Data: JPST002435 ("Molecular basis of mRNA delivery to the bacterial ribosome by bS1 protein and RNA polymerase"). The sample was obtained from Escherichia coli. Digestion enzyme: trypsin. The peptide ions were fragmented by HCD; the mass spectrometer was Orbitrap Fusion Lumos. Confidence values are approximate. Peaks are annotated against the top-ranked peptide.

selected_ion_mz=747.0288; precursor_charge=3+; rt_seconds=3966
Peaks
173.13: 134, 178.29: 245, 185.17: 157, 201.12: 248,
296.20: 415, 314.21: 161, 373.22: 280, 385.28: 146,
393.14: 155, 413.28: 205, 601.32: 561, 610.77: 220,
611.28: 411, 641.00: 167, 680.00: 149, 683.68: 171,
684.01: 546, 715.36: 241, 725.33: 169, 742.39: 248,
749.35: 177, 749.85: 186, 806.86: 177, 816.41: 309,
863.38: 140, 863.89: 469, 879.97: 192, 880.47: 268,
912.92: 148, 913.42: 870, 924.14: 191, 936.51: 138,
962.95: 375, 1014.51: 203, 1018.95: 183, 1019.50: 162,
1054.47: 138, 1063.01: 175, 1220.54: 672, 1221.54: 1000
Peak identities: y3 at 373.22, y5 at 601.32, y6 at 715.36, y7 at 816.41
Ranking:
#1 AVITATQMMESM[+15.9949]ITNPMPTR (0.30)
#2 AVITATQMM[+15.9949]ESMITNPMPTR (0.15)
#3 AVITATQM[+15.9949]MESMITNPMPTR (0.10)
The fragments leave the site open.